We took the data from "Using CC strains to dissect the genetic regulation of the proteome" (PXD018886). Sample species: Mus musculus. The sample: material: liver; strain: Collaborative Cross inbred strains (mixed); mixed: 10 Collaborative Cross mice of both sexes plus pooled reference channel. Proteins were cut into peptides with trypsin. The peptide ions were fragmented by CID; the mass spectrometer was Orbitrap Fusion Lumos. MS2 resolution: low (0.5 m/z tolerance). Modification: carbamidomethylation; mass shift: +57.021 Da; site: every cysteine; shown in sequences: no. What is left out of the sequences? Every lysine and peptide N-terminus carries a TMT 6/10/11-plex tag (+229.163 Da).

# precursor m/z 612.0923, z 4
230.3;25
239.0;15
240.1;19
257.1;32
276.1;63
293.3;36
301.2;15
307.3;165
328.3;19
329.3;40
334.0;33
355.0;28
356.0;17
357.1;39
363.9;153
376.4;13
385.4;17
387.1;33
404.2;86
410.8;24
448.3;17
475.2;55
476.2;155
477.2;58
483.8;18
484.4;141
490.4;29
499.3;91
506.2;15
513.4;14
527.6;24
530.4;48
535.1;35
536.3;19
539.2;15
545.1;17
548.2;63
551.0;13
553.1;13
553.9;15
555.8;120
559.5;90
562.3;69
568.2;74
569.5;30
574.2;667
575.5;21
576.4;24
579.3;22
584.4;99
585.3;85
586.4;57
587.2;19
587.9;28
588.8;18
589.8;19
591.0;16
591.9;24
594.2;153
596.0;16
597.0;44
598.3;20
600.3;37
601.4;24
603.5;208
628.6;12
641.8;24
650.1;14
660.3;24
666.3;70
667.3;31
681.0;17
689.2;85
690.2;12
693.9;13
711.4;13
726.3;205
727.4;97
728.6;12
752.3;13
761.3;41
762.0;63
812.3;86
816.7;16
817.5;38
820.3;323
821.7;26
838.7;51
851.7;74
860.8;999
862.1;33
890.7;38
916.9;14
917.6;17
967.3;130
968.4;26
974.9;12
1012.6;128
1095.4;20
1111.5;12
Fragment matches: -
Hits: no peptide assigned